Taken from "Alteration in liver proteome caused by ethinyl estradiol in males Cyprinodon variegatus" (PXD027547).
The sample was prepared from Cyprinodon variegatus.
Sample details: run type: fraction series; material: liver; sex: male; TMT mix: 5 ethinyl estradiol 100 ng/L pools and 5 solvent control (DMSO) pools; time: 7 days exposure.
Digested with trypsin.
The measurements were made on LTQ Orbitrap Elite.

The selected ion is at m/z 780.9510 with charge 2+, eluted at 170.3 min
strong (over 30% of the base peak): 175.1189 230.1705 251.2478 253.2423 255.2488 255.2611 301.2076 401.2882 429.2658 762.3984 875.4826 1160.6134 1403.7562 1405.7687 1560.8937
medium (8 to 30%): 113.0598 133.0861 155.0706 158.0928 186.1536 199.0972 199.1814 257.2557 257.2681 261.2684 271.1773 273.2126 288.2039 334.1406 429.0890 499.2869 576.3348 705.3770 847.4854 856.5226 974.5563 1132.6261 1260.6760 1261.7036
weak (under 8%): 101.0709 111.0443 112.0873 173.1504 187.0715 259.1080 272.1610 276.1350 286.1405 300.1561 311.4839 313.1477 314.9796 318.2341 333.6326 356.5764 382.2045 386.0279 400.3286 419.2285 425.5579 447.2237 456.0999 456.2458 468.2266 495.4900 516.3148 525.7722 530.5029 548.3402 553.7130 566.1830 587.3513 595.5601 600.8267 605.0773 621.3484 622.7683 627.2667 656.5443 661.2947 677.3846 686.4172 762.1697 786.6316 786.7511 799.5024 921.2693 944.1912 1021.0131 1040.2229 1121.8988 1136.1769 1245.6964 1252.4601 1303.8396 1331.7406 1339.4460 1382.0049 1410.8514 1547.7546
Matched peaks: y1 at 175.1189; y2 at 288.2039; y3 at 401.2882; y4 at 516.3148; y5 at 587.3513; y6 at 686.4172; y7 at 799.5024; y8 at 856.5226; y10 at 1132.6261; b1 at 301.2076; b2 at 429.2658; b3 at 576.3348; b4 at 705.3770; b5 at 762.3984; b6 at 875.4826; b7 at 974.5563; b9 at 1160.6134; y1-NH3 at 158.0928; y2-NH3 at 271.1773; y4-NH3 at 499.2869; a1 at 273.2126; a3 at 548.3402; a4 at 677.3846; a6 at 847.4854; precursor at 1560.8937; int(VAD) at 286.1405; int(EGI) at 300.1561; int(FEG) at 334.1406; int(FEGI) at 447.2237; Q immonium at 101.0709; R-NH3 immonium at 112.0873; tag ion at 230.1705
Candidate: [+229.1629]-AQFEGIVADLIR - secure, 99%
PTMs: a TMT 6/10/11-plex tag on the N-terminus | Formula: C68[13C]4H118N17[15N]O20 | Theoretical neutral mass: 1559.8874 Da | Precursor error: +0.0 ppm | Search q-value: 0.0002 | Residues whose order the peaks leave open: none